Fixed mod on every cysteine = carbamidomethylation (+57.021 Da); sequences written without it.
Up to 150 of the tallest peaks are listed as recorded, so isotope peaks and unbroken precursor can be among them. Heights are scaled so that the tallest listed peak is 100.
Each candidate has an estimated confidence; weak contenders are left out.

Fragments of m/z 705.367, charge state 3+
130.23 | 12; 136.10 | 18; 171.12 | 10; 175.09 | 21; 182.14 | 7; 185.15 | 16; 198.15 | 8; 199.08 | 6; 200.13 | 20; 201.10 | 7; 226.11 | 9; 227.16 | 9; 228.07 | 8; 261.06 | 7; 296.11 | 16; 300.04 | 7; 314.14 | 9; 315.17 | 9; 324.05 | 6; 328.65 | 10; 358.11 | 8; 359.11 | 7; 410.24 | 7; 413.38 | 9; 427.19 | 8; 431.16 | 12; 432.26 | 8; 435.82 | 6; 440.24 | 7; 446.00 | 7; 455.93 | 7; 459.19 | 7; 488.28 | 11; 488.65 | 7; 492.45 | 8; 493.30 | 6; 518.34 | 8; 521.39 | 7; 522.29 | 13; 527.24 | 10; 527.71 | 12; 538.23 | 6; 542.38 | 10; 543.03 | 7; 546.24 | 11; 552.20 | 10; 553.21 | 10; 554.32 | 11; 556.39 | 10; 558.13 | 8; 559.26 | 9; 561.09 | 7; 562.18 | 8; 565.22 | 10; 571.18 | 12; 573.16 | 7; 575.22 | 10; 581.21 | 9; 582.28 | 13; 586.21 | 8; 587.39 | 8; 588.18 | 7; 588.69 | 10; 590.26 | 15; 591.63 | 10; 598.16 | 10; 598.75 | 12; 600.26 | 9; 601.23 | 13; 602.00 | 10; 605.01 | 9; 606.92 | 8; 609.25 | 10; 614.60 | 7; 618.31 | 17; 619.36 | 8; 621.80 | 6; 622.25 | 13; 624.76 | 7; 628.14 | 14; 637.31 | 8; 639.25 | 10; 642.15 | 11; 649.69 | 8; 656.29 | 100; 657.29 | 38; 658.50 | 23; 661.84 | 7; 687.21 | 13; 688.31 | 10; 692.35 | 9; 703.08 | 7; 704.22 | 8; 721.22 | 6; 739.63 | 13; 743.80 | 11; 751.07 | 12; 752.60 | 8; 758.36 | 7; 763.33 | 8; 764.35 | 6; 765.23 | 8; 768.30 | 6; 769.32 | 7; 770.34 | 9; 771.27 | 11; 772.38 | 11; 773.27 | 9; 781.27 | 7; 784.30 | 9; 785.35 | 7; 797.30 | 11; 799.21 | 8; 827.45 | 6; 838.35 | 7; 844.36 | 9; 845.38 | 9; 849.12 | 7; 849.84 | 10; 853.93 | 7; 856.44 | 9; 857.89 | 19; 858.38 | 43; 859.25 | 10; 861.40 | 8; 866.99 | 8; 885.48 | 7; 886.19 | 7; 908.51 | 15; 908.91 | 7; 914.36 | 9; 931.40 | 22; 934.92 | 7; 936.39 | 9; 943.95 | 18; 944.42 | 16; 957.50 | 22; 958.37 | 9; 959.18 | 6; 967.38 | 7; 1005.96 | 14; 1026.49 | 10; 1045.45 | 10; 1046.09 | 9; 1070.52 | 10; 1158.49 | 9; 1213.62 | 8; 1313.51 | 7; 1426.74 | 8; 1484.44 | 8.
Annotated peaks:
175.09,y1+ +R
431.16,y3+ +QQ
559.26,y4+ +Q
656.29,y5+ +P
328.65,y5++
771.27,y6+ +D
858.38,y7+ +S
957.50,y8+ +V
1070.52,y9+ +L
936.39,y16++
618.31,b5+
931.40,b8+ +PSE
639.25,y5-NH3+
324.05,b3-H2O+
600.26,b5-H2O+
601.23,b5-NH3+
914.36,b8-NH3+
1026.49,b9-H2O+
314.14,a3+
590.26,a5+
136.10,imm(Y)
619.36,b5+ M+1
657.29,y5+ M+1
859.25,y7+ M+1
958.37,y8+ M+1
Shortlist:
  QNVYLPSEILVSDPQQQR | very strong, 99%
Mods: none; Formula: C92H148N26O31; Monoisotopic mass: 2113.0804 Da; Intensity explained: 28%; Cleavages seen: 11 of 17; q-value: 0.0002; Source protein: Pyrroline-5-carboxylate reductase (proC, Q10V93); Position in protein: 25-42; Taxon: Trichodesmium erythraeum; Stretches of unproven order: Q1-N2, V3-L5, P6-E8

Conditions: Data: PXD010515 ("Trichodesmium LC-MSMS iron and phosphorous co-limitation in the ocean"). Sample source (organism): Trichodesmium erythraeum IMS101. Protease for the digest: trypsin. The instrument was Orbitrap Fusion. Fragments were measured at unit resolution, so match them within 0.5 m/z.